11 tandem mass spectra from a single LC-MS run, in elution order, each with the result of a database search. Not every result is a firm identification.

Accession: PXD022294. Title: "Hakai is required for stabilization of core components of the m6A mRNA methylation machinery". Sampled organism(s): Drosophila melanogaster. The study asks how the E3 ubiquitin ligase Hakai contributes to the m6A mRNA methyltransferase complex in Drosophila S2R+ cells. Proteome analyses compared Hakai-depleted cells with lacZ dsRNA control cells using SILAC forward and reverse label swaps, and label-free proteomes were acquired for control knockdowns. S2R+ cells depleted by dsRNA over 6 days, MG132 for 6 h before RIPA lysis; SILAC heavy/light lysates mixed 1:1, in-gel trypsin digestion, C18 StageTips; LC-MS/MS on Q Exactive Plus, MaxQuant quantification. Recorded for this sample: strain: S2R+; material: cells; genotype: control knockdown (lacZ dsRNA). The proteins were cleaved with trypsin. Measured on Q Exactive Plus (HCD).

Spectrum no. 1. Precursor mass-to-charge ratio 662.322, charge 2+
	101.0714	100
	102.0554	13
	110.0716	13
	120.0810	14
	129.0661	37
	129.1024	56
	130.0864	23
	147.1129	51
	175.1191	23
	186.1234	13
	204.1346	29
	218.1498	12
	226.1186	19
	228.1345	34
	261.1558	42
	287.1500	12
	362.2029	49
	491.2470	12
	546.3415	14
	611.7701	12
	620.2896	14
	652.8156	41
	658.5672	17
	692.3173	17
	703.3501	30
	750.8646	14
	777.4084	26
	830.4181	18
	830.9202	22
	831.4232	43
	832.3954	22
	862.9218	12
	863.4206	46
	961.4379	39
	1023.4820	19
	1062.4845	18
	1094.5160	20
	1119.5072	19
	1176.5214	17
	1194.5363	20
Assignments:
* 147.1129 = y1
* 204.1346 = y2
* 261.1558 = y3
* 362.2029 = y4
* 491.2470 = y5
* 620.2896 = y6
* 703.3501 = b6
* 832.3954 = b7
* 961.4379 = b8
* 1062.4845 = b9
* 1119.5072 = b10
* 1176.5214 = b11
* 129.1024 = y1-H2O
* 130.0864 = y1-NH3
* 186.1234 = y2-H2O
* 287.1500 = b2-NH3
* 652.8156 = prec-H2O++
* 102.0554 = imm E
* 120.0810 = imm F
Proposed peptides: {"FRVNADEETGGK selected as M+1": 0.99}
Calculated mass: 1321.6262 Da | Bonds covered: 6 of 11 | From protein: Transforming acidic coiled-coil protein, isoform K (tacc, A0A0B4JD97) | Species: Drosophila melanogaster

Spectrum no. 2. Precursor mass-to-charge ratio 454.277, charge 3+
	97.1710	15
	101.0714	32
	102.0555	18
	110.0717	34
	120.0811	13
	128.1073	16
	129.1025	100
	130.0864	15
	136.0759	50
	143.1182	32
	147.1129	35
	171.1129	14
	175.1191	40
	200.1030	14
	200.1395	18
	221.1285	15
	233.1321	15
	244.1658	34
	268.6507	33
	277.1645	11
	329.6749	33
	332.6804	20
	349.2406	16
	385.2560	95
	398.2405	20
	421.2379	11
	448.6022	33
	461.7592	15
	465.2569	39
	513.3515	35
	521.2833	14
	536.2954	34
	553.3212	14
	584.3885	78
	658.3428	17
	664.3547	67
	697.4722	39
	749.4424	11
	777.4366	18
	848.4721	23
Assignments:
* 175.1191 = y1
* 385.2560 = y3
* 513.3515 = y4
* 584.3885 = y5
* 697.4722 = y6
* 349.2406 = y6++
* 465.2569 = b4
* 233.1321 = b4++
* 536.2954 = b5
* 268.6507 = b5++
* 664.3547 = b6
* 332.6804 = b6++
* 777.4366 = b7
* 848.4721 = b8
* 749.4424 = a7
* 448.6022 = prec-NH3+++
* 200.1030 = internal QA
* 200.1395 = internal AK
* 101.0714 = imm Q
Proposed peptides: {"(+26)-RGPQAQIAKPIR": 0.75}

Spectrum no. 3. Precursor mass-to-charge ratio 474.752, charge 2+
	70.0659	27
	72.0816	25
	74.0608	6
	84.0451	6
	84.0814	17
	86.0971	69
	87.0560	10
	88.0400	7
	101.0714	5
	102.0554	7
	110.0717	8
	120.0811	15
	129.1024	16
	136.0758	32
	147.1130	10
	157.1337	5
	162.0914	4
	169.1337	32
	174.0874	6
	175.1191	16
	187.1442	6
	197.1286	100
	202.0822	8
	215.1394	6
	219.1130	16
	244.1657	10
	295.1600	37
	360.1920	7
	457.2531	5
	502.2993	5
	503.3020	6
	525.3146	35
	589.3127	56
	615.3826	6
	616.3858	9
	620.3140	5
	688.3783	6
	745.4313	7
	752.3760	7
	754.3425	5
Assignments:
* 175.1191 = y1
* 589.3127 = y5
* 295.1600 = y5++
* 752.3760 = y6
* 197.1286 = b2
* 360.1920 = b3
* 525.3146 = y5-CH4SO
* 688.3783 = y6-CH4SO
* 169.1337 = a2
* 70.0659 = imm P
* 72.0816 = imm V
* 86.0971 = imm L/I
* 136.0758 = imm Y
Proposed peptides: {"(+26)-LGYPVM(ox)AR": 0.85}
Calculated mass: 947.4899 Da | Bonds covered: 3 of 7 | From protein: Multifunctional protein r (r, P05990) | Species: Drosophila melanogaster

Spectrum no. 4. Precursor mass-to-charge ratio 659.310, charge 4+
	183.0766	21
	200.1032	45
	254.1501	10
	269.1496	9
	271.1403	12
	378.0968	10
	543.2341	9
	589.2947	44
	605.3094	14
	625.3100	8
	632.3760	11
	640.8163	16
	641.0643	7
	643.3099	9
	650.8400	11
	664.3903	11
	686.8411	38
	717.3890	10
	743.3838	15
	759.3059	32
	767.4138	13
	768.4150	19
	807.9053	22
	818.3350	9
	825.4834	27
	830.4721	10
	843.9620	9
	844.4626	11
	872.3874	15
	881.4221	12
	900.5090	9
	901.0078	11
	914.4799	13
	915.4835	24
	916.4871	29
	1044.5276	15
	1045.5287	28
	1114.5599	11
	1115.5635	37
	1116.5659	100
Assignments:
* 589.2947 = y5
* 717.3890 = y6
* 830.4721 = y7
* 605.3094 = y10++
* 686.8411 = y11++
* 743.3838 = y12++
* 807.9053 = y13++
* 881.4221 = y14++
* 543.2341 = b4
* 759.3059 = b6
* 872.3874 = b7
Proposed peptides: {"HYNQTDLM(ox)ELYSYELKPSTER selected as M+1": 0.99}
Calculated mass: 2632.2115 Da | Bonds covered: 10 of 20 | From protein: Transcriptional regulator ATRX homolog (XNP, Q9GQN5) | Species: Drosophila melanogaster

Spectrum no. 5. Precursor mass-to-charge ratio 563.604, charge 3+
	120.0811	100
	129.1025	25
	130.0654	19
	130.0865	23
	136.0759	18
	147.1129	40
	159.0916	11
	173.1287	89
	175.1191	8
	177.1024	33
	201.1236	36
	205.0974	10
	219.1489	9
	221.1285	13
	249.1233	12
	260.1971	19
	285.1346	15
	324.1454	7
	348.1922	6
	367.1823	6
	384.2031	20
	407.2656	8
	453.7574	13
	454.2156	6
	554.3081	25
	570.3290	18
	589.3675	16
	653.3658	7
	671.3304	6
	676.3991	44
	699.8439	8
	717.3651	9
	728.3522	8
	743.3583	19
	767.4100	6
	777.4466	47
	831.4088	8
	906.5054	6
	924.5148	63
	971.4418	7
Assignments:
* 147.1129 = y1
* 260.1971 = y2
* 407.2656 = y3
* 570.3290 = y4
* 717.3651 = y5
* 831.4088 = y6
* 384.2031 = b3
* 671.3304 = b5
* 728.3522 = b6
* 971.4418 = b8
* 129.1025 = y1-H2O
* 130.0865 = y1-NH3
* 653.3658 = y5-CH4SO
* 767.4100 = y6-CH4SO
* 219.1489 = a2
* 120.0811 = imm F
* 136.0759 = imm Y
* 159.0916 = imm W
Proposed peptides: {"VFHWTGENM(ox)YFIK selected as M+1": 0.99}
Calculated mass: 1686.7864 Da | Bonds covered: 9 of 12

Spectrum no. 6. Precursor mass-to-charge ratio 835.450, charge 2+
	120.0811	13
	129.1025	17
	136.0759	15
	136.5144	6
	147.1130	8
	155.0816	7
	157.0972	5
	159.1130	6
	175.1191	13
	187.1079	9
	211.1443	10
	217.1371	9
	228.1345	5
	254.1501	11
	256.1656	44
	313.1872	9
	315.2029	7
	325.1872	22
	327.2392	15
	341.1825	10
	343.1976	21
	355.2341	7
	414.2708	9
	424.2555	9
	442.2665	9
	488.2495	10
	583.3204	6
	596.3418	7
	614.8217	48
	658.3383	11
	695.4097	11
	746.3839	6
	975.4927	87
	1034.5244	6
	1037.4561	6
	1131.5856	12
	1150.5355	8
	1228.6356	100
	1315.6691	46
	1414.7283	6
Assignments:
* 175.1191 = y1
* 975.4927 = y8
* 488.2495 = y8++
* 1131.5856 = y10
* 1228.6356 = y11
* 614.8217 = y11++
* 1315.6691 = y12
* 658.3383 = y12++
* 1414.7283 = y13
* 157.0972 = b2
* 256.1656 = b3
* 355.2341 = b4
* 442.2665 = b5
* 596.3418 = b7
* 695.4097 = b8
* 424.2555 = b5-H2O
* 129.1025 = a2
* 327.2392 = a4
* 414.2708 = a5
* 155.0816 = internal PG
* 159.1130 = internal VS-CO
* 187.1079 = internal VS
* 228.1345 = internal LN
* 254.1501 = internal PGV
* 341.1825 = internal VSPG
* 343.1976 = internal GVVS
Proposed peptides: {"VGVVSPGVPM(diox)EIALNR": 0.85}
Calculated mass: 1668.8869 Da | Bonds covered: 8 of 15

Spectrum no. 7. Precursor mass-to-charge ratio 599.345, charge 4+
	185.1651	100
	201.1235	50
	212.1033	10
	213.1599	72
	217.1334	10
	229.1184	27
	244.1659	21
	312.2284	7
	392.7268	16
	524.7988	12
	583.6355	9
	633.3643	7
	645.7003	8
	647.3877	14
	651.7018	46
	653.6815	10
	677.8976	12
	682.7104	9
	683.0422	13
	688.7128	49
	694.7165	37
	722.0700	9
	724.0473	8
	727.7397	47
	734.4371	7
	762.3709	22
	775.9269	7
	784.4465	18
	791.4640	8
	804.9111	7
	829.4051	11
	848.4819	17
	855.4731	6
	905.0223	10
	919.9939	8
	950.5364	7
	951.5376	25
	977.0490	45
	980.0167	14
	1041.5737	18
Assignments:
* 244.1659 = y2
* 647.3877 = y5
* 784.4465 = y6
* 392.7268 = y6++
* 677.8976 = y11++
* 734.4371 = y12++
* 791.4640 = y13++
* 848.4819 = y14++
* 905.0223 = y15++
* 977.0490 = y17++
* 651.7018 = y17+++
* 1041.5737 = y18++
* 694.7165 = y18+++
* 727.7397 = y19+++
* 213.1599 = b2
* 312.2284 = b3
* 185.1651 = a2
* 201.1235 = internal SL
* 229.1184 = internal VE
Proposed peptides: {"VLVEGSLNNLKESLIHFQKPK selected as M+1": 0.99}
Calculated mass: 2392.3478 Da | Bonds covered: 11 of 20 | From protein: Regulator of nonsense transcripts 1 homolog (Upf1, Q9VYS3) | Species: Drosophila melanogaster

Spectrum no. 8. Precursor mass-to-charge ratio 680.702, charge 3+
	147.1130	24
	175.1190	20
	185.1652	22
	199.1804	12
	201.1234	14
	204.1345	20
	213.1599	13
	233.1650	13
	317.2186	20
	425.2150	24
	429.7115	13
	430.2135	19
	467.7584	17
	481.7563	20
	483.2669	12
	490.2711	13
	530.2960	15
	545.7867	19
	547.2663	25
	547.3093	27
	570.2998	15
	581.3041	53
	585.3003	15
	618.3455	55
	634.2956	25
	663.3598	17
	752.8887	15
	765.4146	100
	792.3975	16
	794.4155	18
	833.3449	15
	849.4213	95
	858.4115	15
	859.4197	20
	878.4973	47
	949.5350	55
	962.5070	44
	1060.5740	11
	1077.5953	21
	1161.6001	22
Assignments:
* 147.1130 = y1
* 204.1345 = y2
* 317.2186 = y3
* 547.3093 = y5
* 618.3455 = y6
* 765.4146 = y7
* 878.4973 = y8
* 949.5350 = y9
* 1077.5953 = y10
* 213.1599 = b2
* 663.3598 = b7
* 792.3975 = b8
* 849.4213 = b9
* 425.2150 = b9++
* 962.5070 = b10
* 481.7563 = b10++
* 545.7867 = b11++
* 1161.6001 = b12
* 581.3041 = b12++
* 1060.5740 = y10-NH3
* 530.2960 = y10-H2O++
* 185.1652 = a2
Proposed peptides: {"VIAHGGQEGLQALFATELGK selected as M+1": 0.99}
Calculated mass: 2038.0847 Da | Bonds covered: 13 of 19 | From protein: SD03094p (mop, Q960G3) | Species: Drosophila melanogaster

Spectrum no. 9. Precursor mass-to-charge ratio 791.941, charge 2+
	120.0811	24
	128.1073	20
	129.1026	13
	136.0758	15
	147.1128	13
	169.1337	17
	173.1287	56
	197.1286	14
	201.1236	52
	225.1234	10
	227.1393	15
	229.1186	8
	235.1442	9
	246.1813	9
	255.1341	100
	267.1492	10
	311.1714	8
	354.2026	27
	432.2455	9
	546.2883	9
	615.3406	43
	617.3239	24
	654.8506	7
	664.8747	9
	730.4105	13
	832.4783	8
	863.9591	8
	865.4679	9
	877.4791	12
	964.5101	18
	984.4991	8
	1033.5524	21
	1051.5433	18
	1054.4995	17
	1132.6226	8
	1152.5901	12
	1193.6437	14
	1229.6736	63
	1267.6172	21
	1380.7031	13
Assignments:
* 147.1128 = y1
* 246.1813 = y2
* 432.2455 = y4
* 832.4783 = y8
* 1033.5524 = y10
* 1132.6226 = y11
* 1229.6736 = y12
* 615.3406 = y12++
* 664.8747 = y13++
* 255.1341 = b2
* 354.2026 = b3
* 129.1026 = y1-H2O
* 227.1393 = a2
* 169.1337 = internal VP-CO
* 173.1287 = internal SL-CO
* 197.1286 = internal VP
* 201.1236 = internal SL
* 311.1714 = internal PVN
Proposed peptides: {"(+26)-LDVPVNSSLSLADVK": 0.80}

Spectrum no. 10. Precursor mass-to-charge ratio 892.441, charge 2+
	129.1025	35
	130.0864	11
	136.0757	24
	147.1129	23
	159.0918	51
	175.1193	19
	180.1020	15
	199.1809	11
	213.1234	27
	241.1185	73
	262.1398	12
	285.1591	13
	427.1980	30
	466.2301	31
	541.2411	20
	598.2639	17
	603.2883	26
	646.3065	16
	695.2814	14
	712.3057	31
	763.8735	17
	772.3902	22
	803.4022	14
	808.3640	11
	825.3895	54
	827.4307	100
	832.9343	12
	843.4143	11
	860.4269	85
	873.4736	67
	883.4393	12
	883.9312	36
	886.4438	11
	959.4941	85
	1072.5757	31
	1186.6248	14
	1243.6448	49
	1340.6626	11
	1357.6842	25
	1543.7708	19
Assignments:
* 147.1129 = y1
* 262.1398 = y2
* 466.2301 = y4
* 603.2883 = y5
* 803.4022 = y7
* 860.4269 = y8
* 959.4941 = y9
* 1072.5757 = y10
* 1186.6248 = y11
* 1243.6448 = y12
* 1357.6842 = y13
* 1543.7708 = y14
* 772.3902 = y14++
* 241.1185 = b2
* 427.1980 = b3
* 541.2411 = b4
* 598.2639 = b5
* 712.3057 = b6
* 825.3895 = b7
* 129.1025 = y1-H2O
* 130.0864 = y1-NH3
* 1340.6626 = y13-NH3
* 763.8735 = y14-NH3++
* 695.2814 = b6-NH3
* 808.3640 = b7-NH3
* 213.1234 = a2
* 883.4393 = prec-H2O++
* 883.9312 = prec-NH3++
* 159.0918 = imm W
Proposed peptides: {"(+26)-VDWNGNIVGSLHGFDK": 0.80}

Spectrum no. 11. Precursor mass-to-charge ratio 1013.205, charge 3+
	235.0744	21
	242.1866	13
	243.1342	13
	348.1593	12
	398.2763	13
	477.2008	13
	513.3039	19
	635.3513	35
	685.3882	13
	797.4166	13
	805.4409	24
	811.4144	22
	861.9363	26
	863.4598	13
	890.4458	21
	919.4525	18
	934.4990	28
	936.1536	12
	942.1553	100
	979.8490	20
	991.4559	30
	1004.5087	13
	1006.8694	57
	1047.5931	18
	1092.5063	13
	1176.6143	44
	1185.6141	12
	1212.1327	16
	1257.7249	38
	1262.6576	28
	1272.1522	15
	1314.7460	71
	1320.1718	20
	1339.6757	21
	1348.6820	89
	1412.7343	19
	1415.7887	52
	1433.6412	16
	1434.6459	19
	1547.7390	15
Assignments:
* 635.3513 = y5
* 863.4598 = y7
* 934.4990 = y8
* 1047.5931 = y9
* 1257.7249 = y11
* 1314.7460 = y12
* 1415.7887 = y13
* 805.4409 = y15++
* 1176.6143 = y22++
* 1212.1327 = y23++
* 1262.6576 = y24++
* 1320.1718 = y25++
* 1348.6820 = y26++
* 1412.7343 = y27++
* 942.1553 = y27+++
* 979.8490 = y28+++
* 398.2763 = b4
* 513.3039 = b5
* 685.3882 = b7
* 1185.6141 = b12
* 811.4144 = b16++
* 861.9363 = b17++
* 890.4458 = b18++
* 1339.6757 = y26-H2O++
* 1006.8694 = prec-H2O+++
* 242.1866 = internal LK
* 243.1342 = internal LE
Proposed peptides: {"VLKGDTAGNETVLEGHTGPILALDLFAER selected as M+1": 0.99}
Calculated mass: 3035.5928 Da | Bonds covered: 16 of 28 | From protein: Chromosome transmission fidelity 4 (Ctf4, Q494K2) | Species: Drosophila melanogaster